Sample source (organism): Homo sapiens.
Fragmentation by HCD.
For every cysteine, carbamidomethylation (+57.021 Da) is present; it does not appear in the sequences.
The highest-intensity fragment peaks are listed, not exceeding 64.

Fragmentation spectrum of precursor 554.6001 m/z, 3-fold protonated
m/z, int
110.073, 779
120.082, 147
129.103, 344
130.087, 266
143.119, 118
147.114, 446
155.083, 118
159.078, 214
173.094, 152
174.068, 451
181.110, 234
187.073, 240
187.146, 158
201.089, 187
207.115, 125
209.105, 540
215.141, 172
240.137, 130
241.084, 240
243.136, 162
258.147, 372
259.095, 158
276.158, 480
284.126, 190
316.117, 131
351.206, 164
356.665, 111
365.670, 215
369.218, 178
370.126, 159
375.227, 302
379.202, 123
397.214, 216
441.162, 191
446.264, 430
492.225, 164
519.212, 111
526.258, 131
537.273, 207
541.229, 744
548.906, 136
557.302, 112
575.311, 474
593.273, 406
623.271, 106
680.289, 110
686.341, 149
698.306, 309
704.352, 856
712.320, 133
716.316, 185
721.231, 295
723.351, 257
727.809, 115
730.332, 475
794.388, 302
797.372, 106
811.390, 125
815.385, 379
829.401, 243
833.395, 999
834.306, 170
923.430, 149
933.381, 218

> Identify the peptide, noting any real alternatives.
EATLEDGLEEEAVEK
Confidence: confident
Other contenders: none

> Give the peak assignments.
147.114 y1 | 276.158 y2 | 375.227 y3 | 446.264 y4 | 575.311 y5 | 704.352 y6 | 833.395 y7 | 201.089 b2 | 716.316 b7 | 829.401 b8 | 129.103 y1-H2O | 130.087 y1-NH3 | 258.147 y2-H2O | 557.302 y5-H2O | 686.341 y6-H2O | 815.385 y7-H2O | 284.126 b3-H2O | 397.214 b4-H2O | 526.258 b5-H2O | 698.306 b7-H2O | 811.390 b8-H2O | 173.094 a2 | 187.146 internal TL-CO | 215.141 internal TL | 241.084 internal EE-H2O | 243.136 internal LE | 259.095 internal EE

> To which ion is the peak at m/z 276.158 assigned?
The ion at m/z 276.158 is y2, corresponding to the last 2 residues (EK), charge 1+.